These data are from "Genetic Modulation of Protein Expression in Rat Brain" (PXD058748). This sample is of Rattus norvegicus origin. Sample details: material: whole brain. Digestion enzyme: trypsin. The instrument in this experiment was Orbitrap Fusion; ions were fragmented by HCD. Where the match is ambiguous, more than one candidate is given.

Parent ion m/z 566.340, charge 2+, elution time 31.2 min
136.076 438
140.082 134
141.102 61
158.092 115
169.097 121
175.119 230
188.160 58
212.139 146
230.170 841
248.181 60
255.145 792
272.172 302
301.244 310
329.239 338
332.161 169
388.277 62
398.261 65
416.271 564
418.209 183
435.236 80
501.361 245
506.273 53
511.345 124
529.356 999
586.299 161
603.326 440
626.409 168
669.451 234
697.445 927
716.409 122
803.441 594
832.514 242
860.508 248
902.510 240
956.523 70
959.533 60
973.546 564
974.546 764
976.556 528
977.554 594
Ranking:
- (tmt)-VSLPAYPR, 99%
Mods: a TMT 6/10/11-plex tag on the N-terminus
Molecular formula: C50[13C]4H87N12[15N]O13
Monoisotopic mass: 1130.6651 Da
Explained intensity: 74%
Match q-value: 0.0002
Source protein: Neurocan core protein (Ncan, P55067)
Neutral mass: 1130.665 Da
What each peak is: y1 175.119; y2 272.172; y3 435.236; y4 506.273; y5 603.326; y6 716.409; y7 803.441; b1 329.239; b2 416.271; b3 529.356; b4 626.409; b5 697.445; b6 860.508; y1-NH3 158.092; y2-NH3 255.145; y3-NH3 418.209; y5-NH3 586.299; b2-H2O 398.261; b3-H2O 511.345; a1 301.244; a2 388.277; a3 501.361; a5 669.451; a6 832.514; internal PA-CO 141.102; internal PA 169.097; internal PAY 332.161; imm(Y) 136.076; tag ion 230.170